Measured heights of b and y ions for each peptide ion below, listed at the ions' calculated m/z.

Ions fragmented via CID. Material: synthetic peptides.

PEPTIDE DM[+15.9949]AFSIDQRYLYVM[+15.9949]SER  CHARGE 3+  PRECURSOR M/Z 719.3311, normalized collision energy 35
947.462=1000(y15²⁺) 838.409=830(y13²⁺) 911.943=640(y14²⁺) 681.291=370(b6) 800.361=270(y6)
738.351=230(y11²⁺) 794.893=190(y12²⁺) 678.816=150(b11²⁺) 913.445=150(y7) 334.107=120(b3)
637.297=120(y5) 263.070=80(b2) 481.175=70(b4) 538.229=60(y4) 760.348=60(b12²⁺)
616.808=50(y9²⁺) 622.274=50(b10²⁺) 796.318=50(b7) 809.882=40(b13²⁺) 391.194=30(y3)
400.684=30(y6²⁺) 540.743=30(b9²⁺) 883.400=30(b14²⁺) 568.207=20(b5) 1356.625=20(b11)
1076.508=10(y8) 1080.478=10(b9)

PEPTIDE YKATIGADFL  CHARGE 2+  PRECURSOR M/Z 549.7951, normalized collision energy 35
577.334=1000(b5) 705.393=810(b7) 807.425=790(y8) 820.420=790(b8) 967.488=770(b9)
522.256=690(y5) 484.248=510(b9²⁺) 635.340=510(y6) 292.166=460(b2) 279.170=370(y2)
464.250=350(b4) 363.203=210(b3) 394.197=180(y3) 634.356=180(b6) 465.234=130(y4)
410.714=120(b8²⁺) 736.388=120(y7) 935.520=60(y9) 468.263=20(y9²⁺)

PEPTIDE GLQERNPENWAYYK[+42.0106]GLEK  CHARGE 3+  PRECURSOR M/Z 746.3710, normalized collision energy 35
942.493=1000(y7) 1046.000=840(b17²⁺) 896.426=790(b14²⁺) 729.842=720(b12²⁺) 648.310=660(b11²⁺)
779.430=530(y6) 1013.530=510(y8) 446.261=500(y4) 612.791=340(b10²⁺) 616.366=340(y5)
981.479=300(b16²⁺) 721.851=280(y11²⁺) 924.453=260(b8) 811.373=250(b13²⁺) 600.308=230(y9²⁺)
770.378=210(y12²⁺) 657.330=200(y10²⁺) 924.937=200(b15²⁺) 698.358=180(b6) 519.752=150(b9²⁺)
1038.496=130(b9) 1199.609=120(y9) 1034.000=110(y16²⁺) 462.730=90(b8²⁺) 471.750=90(y7²⁺)
1313.652=90(y10) 276.155=80(y2) 389.239=70(y3) 507.269=70(y8²⁺) 584.315=70(b5)
969.971=70(y15²⁺) 1295.613=60(b11) 390.219=50(y6²⁺) 905.450=50(y14²⁺) 1224.576=40(b10)
299.171=30(b3) 398.209=30(b7²⁺) 428.214=30(b4) 795.411=30(b7) 827.399=30(y13²⁺)
349.683=20(b6²⁺) 1090.542=20(y17²⁺) 1458.676=20(b12) 292.661=10(b5²⁺)

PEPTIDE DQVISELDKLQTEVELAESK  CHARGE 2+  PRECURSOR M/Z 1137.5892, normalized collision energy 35
1080.076=1000(y19²⁺) 1246.652=960(y11) 1374.747=840(y12) 1005.510=710(y9) 1489.774=590(y13)
676.351=410(y6) 966.512=410(y17²⁺) 1269.668=400(b11) 1602.859=390(y14) 775.420=340(y7)
1818.933=340(y16) 547.309=270(y5) 1016.046=270(y18²⁺) 904.462=260(y8) 900.431=250(b8)
434.225=240(y4) 909.970=230(y16²⁺) 785.404=210(b7) 1727.870=200(b15) 1840.954=170(b16)
1499.759=160(b13) 1598.827=160(b14) 672.320=150(b6) 343.161=140(b3) 1370.716=140(b12)
866.454=130(y15²⁺) 685.862=120(b12²⁺) 1028.526=120(b9) 456.245=110(b4) 1731.901=110(y15)
1141.610=100(b10) 687.877=90(y12²⁺) 1911.991=90(b17) 750.383=80(b13²⁺) 799.917=80(b14²⁺)
1932.017=80(y17) 363.187=70(y3) 864.439=70(b15²⁺) 543.277=60(b5) 1064.536=60(b19²⁺)
801.933=50(y14²⁺) 956.499=50(b17²⁺) 567.288=30(y10²⁺) 571.309=30(b10²⁺) 635.338=30(b11²⁺)
745.391=30(y13²⁺) 920.981=30(b16²⁺) 1021.020=30(b18²⁺)

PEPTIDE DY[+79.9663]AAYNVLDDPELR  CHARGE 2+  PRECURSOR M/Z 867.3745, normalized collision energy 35
857.436=1000(y7) 744.352=610(y6) 514.298=600(y4) 1070.548=470(y9) 1220.451=360(b10)
629.325=340(y5) 990.397=330(b8) 1233.611=270(y10) 956.505=260(y8) 664.201=250(b5)
1105.424=230(b9) 877.313=200(b7) 430.101=150(b3) 778.244=150(b6) 1304.648=150(y11)
501.138=140(b4) 359.064=110(b2) 1375.685=80(y12) 1559.630=80(b13) 288.203=70(y2)
809.861=70(y13²⁺) 1446.546=40(b12) 617.309=20(y10²⁺) 688.346=20(y12²⁺)

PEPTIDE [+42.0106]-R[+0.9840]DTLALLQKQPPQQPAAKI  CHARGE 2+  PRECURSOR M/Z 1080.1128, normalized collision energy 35
949.547=1000(y9) 950.518=470(b17²⁺) 1210.679=280(b10) 923.051=220(y17²⁺) 713.383=200(b6)
980.565=170(y18²⁺) 499.324=140(y5) 600.299=140(b5) 1205.700=120(y11) 1446.843=110(y13)
1333.759=90(y12) 529.262=80(b4) 826.467=80(b7) 852.494=60(y8) 1559.927=40(y14)
780.467=30(y14²⁺) 815.986=30(y15²⁺) 830.954=30(b14²⁺) 1630.964=30(y15) 416.178=20(b3)
872.528=20(y16²⁺) 914.999=20(b16²⁺) 1307.732=20(b11) 627.382=10(y6) 954.525=10(b8)